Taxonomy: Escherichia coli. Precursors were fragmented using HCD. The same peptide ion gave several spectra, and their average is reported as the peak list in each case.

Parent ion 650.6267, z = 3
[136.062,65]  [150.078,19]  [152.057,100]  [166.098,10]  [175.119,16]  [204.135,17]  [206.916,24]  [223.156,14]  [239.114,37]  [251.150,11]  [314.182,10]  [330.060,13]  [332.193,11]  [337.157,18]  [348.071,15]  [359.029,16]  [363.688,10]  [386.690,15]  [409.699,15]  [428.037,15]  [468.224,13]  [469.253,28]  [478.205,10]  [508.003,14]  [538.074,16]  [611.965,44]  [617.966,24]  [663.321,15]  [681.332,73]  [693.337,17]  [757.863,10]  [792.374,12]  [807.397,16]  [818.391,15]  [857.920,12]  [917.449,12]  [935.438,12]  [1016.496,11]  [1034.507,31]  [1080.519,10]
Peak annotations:
y2 +GK 204.135
y3 +Q 332.193
y4 +H 469.253
y6 +PD 681.332
y7 +H 818.391
y7^2+ 409.699
y9 +YV 1080.519
b2 +HT 239.114
y3-H2O 314.182
y6-H2O 663.321
prec-H3PO4^3+ 617.966
int. PDHQ 478.205
Peptide: HTVEH[Phospho]SVYVHPDHQGK
Estimated probability: 0.99
Calculated mass: 1948.8581 Da
Cleavages seen: 7 of 15
Protein: L-amino acid N-acyltransferase MnaT (mnaT, P76112)
Position in protein: 79-94
Residues whose order the peaks leave open: H1-T2, V3-V7, Y8-V9, P11-D12, G15-K16